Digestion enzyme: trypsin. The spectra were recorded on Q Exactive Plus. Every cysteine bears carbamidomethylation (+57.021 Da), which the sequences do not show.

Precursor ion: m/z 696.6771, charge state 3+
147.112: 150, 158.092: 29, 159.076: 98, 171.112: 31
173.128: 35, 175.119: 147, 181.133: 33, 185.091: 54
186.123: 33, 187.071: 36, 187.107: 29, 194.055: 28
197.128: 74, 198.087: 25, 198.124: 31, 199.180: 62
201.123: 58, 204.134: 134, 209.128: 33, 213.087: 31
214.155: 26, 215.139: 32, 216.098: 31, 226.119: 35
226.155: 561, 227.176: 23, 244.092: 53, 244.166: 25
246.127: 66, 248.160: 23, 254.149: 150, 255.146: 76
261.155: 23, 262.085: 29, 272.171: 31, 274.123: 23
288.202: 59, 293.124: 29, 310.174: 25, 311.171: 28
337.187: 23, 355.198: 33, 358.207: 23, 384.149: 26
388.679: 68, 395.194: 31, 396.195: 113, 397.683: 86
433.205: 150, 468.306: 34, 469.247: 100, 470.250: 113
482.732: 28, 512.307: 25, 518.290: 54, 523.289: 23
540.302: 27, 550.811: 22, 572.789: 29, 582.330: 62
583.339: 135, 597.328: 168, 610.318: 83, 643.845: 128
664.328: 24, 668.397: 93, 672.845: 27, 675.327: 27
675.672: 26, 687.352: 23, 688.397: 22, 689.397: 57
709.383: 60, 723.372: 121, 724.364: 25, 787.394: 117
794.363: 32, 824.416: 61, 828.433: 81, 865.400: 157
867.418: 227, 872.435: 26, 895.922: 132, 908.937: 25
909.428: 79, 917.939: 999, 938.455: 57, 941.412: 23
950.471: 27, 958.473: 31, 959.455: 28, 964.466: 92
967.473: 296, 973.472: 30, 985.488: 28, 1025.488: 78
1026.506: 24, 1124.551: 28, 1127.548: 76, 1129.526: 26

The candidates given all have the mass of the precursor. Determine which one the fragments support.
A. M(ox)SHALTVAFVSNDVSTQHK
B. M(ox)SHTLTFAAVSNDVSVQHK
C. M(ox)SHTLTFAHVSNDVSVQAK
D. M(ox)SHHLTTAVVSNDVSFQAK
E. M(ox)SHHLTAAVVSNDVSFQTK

E

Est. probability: 0.99
Annotation: 147.112 y1 | 248.160 y2 | 355.198 y6++ | 358.207 y3-H2O | 388.679 b7-H2O++ | 397.683 b7++ | 433.205 b8++ | 482.732 b9++ | 523.289 y4 | 610.318 y5 | 709.383 y6 | 794.363 b7 | 824.416 y7 | 865.400 b8 | 938.455 y8 | 964.466 b9 | 1025.488 y9 | 1124.551 y10